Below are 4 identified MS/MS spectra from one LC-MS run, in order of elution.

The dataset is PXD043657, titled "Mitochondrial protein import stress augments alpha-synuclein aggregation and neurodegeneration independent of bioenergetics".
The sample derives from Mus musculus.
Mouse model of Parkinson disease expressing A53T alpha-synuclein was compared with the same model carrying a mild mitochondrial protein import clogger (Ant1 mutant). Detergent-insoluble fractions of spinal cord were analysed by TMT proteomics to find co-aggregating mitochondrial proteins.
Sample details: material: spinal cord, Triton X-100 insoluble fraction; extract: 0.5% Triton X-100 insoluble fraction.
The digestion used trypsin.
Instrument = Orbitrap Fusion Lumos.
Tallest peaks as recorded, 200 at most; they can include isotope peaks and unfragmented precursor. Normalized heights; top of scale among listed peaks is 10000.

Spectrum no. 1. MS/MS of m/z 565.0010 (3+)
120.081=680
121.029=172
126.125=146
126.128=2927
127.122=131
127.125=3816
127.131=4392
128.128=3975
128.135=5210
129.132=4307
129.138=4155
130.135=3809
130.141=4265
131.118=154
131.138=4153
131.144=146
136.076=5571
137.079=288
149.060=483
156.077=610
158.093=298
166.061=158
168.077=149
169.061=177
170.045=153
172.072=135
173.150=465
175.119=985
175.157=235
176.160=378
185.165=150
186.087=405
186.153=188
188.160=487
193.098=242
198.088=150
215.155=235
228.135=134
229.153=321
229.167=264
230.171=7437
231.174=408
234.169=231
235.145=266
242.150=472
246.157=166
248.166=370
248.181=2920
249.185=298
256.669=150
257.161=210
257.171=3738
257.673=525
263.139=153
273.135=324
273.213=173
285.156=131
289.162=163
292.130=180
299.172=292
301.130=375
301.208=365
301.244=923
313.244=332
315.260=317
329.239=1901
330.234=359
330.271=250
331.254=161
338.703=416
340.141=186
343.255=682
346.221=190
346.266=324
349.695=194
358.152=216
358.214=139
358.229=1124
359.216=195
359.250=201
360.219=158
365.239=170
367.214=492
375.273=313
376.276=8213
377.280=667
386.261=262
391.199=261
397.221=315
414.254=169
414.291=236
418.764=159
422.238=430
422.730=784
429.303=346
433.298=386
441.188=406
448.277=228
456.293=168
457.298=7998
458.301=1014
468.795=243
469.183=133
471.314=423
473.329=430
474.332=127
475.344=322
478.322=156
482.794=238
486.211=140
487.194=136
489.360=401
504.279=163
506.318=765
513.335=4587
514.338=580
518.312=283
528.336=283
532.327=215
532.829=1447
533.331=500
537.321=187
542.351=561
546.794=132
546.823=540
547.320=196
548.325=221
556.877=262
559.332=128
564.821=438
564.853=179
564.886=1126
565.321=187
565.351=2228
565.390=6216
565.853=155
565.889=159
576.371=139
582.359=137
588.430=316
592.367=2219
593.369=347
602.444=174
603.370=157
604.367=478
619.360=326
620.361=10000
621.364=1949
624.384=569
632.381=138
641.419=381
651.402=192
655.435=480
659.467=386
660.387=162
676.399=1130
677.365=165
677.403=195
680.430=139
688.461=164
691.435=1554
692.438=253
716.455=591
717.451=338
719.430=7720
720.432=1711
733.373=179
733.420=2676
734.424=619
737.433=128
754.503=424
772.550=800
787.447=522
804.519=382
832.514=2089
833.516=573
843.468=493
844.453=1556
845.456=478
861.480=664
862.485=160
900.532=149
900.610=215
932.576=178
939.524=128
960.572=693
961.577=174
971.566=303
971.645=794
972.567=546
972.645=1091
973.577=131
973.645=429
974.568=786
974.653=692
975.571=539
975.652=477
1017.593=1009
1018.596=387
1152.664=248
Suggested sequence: (tmt)-VQYVIQGYHK(tmt)
Estimated probability: 99%
Elemental formula: C74[13C]8H127N17[15N]2O19
Explained intensity: 72%
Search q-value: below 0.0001
Protein: BRISC and BRCA1-A complex member 2 (Babam2, Q8K3W0)
Species: Mus musculus
Labelled peaks: 376.276 = y1, 513.335 = y2, 257.171 = y2(2+), 676.399 = y3, 338.703 = y3(2+), 733.420 = y4, 367.214 = y4(2+), 861.480 = y5, 974.568 = y6, 537.321 = y7(2+), 329.239 = b1, 457.298 = b2, 620.361 = b3, 719.430 = b4, 832.514 = b5, 960.572 = b6, 1017.593 = b7, 359.250 = y1-NH3, 844.453 = y5-NH3, 422.730 = y5-NH3(2+), 301.244 = a1, 429.303 = a2, 592.367 = a3, 691.435 = a4, 804.519 = a5, 932.576 = a6, 158.093 = int. QG-CO, 186.087 = int. QG, 235.145 = int. YV-CO, 242.150 = int. IQ, 263.139 = int. YV, 273.135 = int. YH-CO, 292.130 = int. QY, 299.172 = int. IQG, 301.130 = int. YH, 358.152 = int. GYH, 391.199 = int. QYV, 486.211 = int. QGYH, 504.279 = int. QYVI, 136.076 = imm. Y, 230.171 = whole tag, 126.125 = reporter, 126.128 = reporter, 127.122 = reporter, 127.125 = reporter, 127.131 = reporter, 128.128 = reporter, 128.135 = reporter, 129.132 = reporter, 129.138 = reporter, 130.135 = reporter, 130.141 = reporter, 131.138 = reporter, 131.144 = reporter, 137.079 = imm. Y+i, 231.174 = whole tag+i, 257.673 = y2(2+)+i, 377.280 = y1+i, 458.301 = b2+i, 514.338 = y2+i, 593.369 = a3+i, 621.364 = b3+i, 677.403 = y3+i, 692.438 = a4+i, 720.432 = b4+i, 734.424 = y4+i, 833.516 = b5+i, 845.456 = y5-NH3+i, 862.485 = y5+i, 961.577 = b6+i, 975.571 = y6+i, 1018.596 = b7+i
Further peaks fit a co-eluting peptide: (tmt)-LYPLPAAR/2 at m/z 565.35, with 175.119 = y1, 246.157 = y2, 506.318 = b2, 603.370 = b3, 624.384 = y6, 716.455 = b4, 787.447 = y7

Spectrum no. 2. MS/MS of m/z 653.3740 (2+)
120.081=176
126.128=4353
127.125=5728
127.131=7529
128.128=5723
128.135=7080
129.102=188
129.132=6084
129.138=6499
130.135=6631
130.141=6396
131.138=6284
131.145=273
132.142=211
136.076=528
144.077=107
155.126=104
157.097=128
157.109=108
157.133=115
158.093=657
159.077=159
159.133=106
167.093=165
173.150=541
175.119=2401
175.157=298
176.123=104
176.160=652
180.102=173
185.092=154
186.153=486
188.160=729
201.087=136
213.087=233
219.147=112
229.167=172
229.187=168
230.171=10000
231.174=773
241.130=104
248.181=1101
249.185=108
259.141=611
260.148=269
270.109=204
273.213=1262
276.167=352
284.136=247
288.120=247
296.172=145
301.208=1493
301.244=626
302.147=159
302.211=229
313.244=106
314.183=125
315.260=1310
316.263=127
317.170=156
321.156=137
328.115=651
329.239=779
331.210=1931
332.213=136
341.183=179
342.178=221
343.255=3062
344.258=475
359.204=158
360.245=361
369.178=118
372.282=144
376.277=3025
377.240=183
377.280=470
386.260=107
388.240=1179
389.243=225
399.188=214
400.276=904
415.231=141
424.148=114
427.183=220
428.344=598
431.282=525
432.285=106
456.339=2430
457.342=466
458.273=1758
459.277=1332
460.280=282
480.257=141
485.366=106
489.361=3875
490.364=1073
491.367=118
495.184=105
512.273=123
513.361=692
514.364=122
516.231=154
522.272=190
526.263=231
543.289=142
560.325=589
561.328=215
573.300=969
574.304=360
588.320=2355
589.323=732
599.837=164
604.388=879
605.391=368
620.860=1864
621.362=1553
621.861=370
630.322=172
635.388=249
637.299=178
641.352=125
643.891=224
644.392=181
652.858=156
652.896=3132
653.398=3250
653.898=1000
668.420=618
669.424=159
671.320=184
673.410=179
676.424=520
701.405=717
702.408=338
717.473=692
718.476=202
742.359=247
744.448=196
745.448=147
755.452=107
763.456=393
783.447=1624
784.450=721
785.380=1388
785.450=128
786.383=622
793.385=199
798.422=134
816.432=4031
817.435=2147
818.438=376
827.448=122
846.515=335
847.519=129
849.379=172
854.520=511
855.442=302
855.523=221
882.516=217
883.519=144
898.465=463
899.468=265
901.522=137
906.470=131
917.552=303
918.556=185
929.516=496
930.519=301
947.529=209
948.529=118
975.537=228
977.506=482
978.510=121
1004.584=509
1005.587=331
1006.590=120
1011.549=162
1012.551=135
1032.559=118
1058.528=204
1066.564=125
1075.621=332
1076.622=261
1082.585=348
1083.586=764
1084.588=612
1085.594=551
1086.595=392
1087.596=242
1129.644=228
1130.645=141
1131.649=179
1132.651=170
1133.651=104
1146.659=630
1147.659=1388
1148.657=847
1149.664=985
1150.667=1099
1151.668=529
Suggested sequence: (tmt)-VAIYSPDGVR
Estimated probability: 90%
Elemental formula: C56[13C]4H97N14[15N]O17
Explained intensity: 49%
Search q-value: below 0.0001
Protein: Calcium uniporter protein, mitochondrial (Mcu, Q3UMR5)
Species: Mus musculus
Labelled peaks: 175.119 = y1, 331.210 = y3, 543.289 = y5, 630.322 = y6, 793.385 = y7, 906.470 = y8, 977.506 = y9, 329.239 = b1, 400.276 = b2, 513.361 = b3, 676.424 = b4, 763.456 = b5, 975.537 = b7, 1032.559 = b8, 157.109 = y1-H2O, 158.093 = y1-NH3, 314.183 = y3-NH3, 526.263 = y5-NH3, 301.244 = a1, 372.282 = a2, 485.366 = a3, 136.076 = imm. Y, 230.171 = whole tag, 126.128 = reporter, 127.125 = reporter, 127.131 = reporter, 128.128 = reporter, 128.135 = reporter, 129.132 = reporter, 129.138 = reporter, 130.135 = reporter, 130.141 = reporter, 131.138 = reporter, 131.145 = reporter, 132.142 = reporter+i, 176.123 = y1+i, 231.174 = whole tag+i, 332.213 = y3+i, 514.364 = b3+i, 978.510 = y9+i
Further peaks fit a co-eluting peptide: (tmt)-ASAELDIK(tmt)/2 at m/z 652.90, with 376.277 = y1, 388.240 = b2, 459.277 = b3, 489.361 = y2, 588.320 = b4, 604.388 = y3, 701.405 = b5, 717.473 = y4, 816.432 = b6, 846.515 = y5, 917.552 = y6, 929.516 = b7, 1004.584 = y7

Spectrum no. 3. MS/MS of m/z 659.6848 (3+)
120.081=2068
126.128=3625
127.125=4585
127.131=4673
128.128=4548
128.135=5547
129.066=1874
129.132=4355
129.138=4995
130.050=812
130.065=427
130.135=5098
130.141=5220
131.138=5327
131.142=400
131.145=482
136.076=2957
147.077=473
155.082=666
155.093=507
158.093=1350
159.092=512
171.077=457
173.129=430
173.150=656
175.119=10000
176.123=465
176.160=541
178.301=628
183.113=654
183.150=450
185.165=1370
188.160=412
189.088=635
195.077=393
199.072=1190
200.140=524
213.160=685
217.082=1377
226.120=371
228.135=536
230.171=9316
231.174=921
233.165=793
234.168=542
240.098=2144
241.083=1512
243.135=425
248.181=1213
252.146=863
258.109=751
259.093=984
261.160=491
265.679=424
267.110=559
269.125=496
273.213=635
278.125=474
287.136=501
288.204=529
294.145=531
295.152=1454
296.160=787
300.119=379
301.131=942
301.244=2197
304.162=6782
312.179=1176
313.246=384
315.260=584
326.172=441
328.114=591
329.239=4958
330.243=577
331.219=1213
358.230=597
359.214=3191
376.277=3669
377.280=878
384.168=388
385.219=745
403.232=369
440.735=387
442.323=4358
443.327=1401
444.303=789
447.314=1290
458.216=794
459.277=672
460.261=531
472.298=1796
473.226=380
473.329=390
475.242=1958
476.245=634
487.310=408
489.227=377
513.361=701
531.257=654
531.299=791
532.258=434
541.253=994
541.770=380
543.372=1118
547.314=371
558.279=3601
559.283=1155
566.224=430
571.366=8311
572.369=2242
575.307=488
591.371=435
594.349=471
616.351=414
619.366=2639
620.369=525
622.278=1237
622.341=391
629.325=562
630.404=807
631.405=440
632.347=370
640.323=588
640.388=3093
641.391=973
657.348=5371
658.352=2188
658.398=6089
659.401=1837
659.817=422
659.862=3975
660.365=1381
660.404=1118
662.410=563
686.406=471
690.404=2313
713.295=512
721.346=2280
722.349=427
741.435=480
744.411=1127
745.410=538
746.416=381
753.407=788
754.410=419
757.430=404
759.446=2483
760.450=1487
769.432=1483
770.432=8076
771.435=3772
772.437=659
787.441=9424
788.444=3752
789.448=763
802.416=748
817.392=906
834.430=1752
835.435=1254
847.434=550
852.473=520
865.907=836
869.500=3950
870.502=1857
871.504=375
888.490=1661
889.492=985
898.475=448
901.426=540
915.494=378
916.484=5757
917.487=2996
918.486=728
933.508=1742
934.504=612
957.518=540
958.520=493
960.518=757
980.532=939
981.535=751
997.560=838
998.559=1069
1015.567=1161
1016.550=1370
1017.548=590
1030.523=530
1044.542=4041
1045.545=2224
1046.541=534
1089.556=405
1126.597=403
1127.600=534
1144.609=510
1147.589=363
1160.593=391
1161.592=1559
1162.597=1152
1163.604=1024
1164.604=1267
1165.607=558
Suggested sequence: (tmt)-VLESEEQVLVM(ox)YHR
Estimated probability: 99%
Elemental formula: C84[13C]4H142N21[15N]O27S
Explained intensity: 63%
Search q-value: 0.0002
Protein: Cullin-2 (Cul2, Q9D4H8)
Species: Mus musculus
Labelled peaks: 175.119 = y1, 312.179 = y2, 475.242 = y3, 622.278 = y4, 721.346 = y5, 834.430 = y6, 933.508 = y7, 329.239 = b1, 442.323 = b2, 571.366 = b3, 787.441 = b5, 916.484 = b6, 1044.542 = b7, 158.093 = y1-NH3, 295.152 = y2-NH3, 458.216 = y3-NH3, 558.279 = y4-CH4SO, 657.348 = y5-CH4SO, 770.432 = y6-CH4SO, 869.500 = y7-CH4SO, 997.560 = y8-CH4SO, 1126.597 = y9-CH4SO, 640.388 = b4-H2O, 769.432 = b5-H2O, 898.475 = b6-H2O, 301.244 = a1, 543.372 = a3, 759.446 = a5, 888.490 = a6, 1016.550 = a7, 136.076 = imm. Y, 230.171 = whole tag, 126.128 = reporter, 127.125 = reporter, 127.131 = reporter, 128.128 = reporter, 128.135 = reporter, 129.132 = reporter, 129.138 = reporter, 130.135 = reporter, 130.141 = reporter, 131.138 = reporter, 131.142 = reporter, 131.145 = reporter, 176.123 = y1+i, 231.174 = whole tag+i, 330.243 = b1+i, 443.327 = b2+i, 476.245 = y3+i, 559.283 = y4-CH4SO+i, 572.369 = b3+i, 641.391 = b4-H2O+i, 658.352 = y5-CH4SO+i, 722.349 = y5+i, 760.450 = a5+i, 771.435 = y6-CH4SO+i, 772.437 = y6-CH4SO+2i, 788.444 = b5+i, 789.448 = b5+2i, 835.435 = y6+i, 870.502 = y7-CH4SO+i, 871.504 = y7-CH4SO+2i, 889.492 = a6+i, 917.487 = b6+i, 918.486 = b6+2i, 934.504 = y7+i, 1017.548 = a7+i, 1045.545 = b7+i, 1046.541 = b7+2i, 1127.600 = y9-CH4SO+i

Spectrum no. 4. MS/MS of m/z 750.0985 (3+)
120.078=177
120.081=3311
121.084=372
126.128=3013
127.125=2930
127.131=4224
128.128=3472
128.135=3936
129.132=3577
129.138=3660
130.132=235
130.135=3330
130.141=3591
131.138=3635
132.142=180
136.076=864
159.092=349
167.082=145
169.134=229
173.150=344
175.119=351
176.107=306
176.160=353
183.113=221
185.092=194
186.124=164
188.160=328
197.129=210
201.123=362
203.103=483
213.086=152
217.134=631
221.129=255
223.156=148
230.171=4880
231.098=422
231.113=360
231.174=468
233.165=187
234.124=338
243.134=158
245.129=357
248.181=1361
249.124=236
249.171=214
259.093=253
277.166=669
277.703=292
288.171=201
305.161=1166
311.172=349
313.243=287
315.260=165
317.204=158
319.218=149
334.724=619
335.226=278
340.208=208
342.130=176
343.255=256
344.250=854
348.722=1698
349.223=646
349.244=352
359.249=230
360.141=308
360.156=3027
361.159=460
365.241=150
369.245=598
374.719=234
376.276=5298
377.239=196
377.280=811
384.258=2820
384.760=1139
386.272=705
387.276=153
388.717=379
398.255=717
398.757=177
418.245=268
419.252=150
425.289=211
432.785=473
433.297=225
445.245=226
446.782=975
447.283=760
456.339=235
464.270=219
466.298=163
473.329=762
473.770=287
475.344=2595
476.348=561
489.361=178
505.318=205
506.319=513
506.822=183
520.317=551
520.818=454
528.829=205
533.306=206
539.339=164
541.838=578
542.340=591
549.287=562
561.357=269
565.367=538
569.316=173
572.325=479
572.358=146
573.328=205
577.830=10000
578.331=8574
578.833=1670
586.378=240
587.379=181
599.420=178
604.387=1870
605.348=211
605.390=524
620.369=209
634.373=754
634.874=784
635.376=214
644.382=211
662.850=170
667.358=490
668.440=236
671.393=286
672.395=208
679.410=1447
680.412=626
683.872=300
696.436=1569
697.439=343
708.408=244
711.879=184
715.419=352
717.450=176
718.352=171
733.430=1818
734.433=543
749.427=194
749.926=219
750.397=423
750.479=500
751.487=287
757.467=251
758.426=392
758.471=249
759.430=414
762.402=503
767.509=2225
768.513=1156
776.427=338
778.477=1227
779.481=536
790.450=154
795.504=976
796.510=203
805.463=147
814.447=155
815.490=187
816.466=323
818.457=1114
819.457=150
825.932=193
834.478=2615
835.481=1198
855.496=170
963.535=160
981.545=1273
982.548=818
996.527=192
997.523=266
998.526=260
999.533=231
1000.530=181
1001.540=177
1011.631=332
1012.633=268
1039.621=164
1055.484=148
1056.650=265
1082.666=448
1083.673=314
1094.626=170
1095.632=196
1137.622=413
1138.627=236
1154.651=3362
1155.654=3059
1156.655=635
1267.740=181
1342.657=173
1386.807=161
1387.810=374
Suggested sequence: (tmt)-RPVNVPFDIFTEEVK(tmt)
Estimated probability: 99%
Elemental formula: C99[13C]8H168N22[15N]2O28
Explained intensity: 77%
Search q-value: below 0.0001
Protein: Potassium voltage-gated channel subfamily A member 4 (Kcna4, Q61423)
Species: Mus musculus
Labelled peaks: 376.276 = y1, 475.344 = y2, 604.387 = y3, 733.430 = y4, 834.478 = y5, 981.545 = y6, 1094.626 = y7, 386.272 = b1, 696.436 = b4, 348.722 = b4(2+), 795.504 = b5, 398.255 = b5(2+), 446.782 = b6(2+), 1039.621 = b7, 520.317 = b7(2+), 1154.651 = b8, 577.830 = b8(2+), 1267.740 = b9, 634.373 = b9(2+), 758.426 = b11(2+), 359.249 = y1-NH3, 586.378 = y3-H2O, 715.419 = y4-H2O, 816.466 = y5-H2O, 963.535 = y6-H2O, 466.298 = b2-NH3, 565.367 = b3-NH3, 679.410 = b4-NH3, 340.208 = b4-NH3(2+), 778.477 = b5-NH3, 1137.622 = b8-NH3, 569.316 = b8-NH3(2+), 668.440 = a4, 767.509 = a5, 1011.631 = a7, 169.134 = int. PV-CO, 197.129 = int. PV, 203.103 = int. TE-CO, 213.086 = int. TE-H2O, 217.134 = int. PF-CO, 221.129 = int. FT-CO, 231.098 = int. TE, 231.113 = int. FT-H2O, 245.129 = int. PF, 249.124 = int. FT, 259.093 = int. EE, 311.172 = int. PVN, 342.130 = int. TEE-H2O, 360.141 = int. TEE, 360.156 = int. PFD, 120.081 = imm. F, 230.171 = whole tag, 126.128 = reporter, 127.125 = reporter, 127.131 = reporter, 128.128 = reporter, 128.135 = reporter, 129.132 = reporter, 129.138 = reporter, 130.132 = reporter, 130.135 = reporter, 130.141 = reporter, 131.138 = reporter, 121.084 = imm. F+i, 132.142 = reporter+i, 231.174 = whole tag+i, 349.223 = b4(2+)+i, 361.159 = int. PFD+i, 377.280 = y1+i, 387.276 = b1+i, 398.757 = b5(2+)+i, 447.283 = b6(2+)+i, 476.348 = y2+i, 520.818 = b7(2+)+i, 578.331 = b8(2+)+i, 578.833 = b8(2+)+2i, 587.379 = y3-H2O+i, 605.390 = y3+i, 634.874 = b9(2+)+i, 635.376 = b9(2+)+2i, 680.412 = b4-NH3+i, 697.439 = b4+i, 734.433 = y4+i, 768.513 = a5+i, 779.481 = b5-NH3+i, 796.510 = b5+i, 835.481 = y5+i, 982.548 = y6+i, 1012.633 = a7+i, 1095.632 = y7+i, 1138.627 = b8-NH3+i, 1155.654 = b8+i, 1156.655 = b8+2i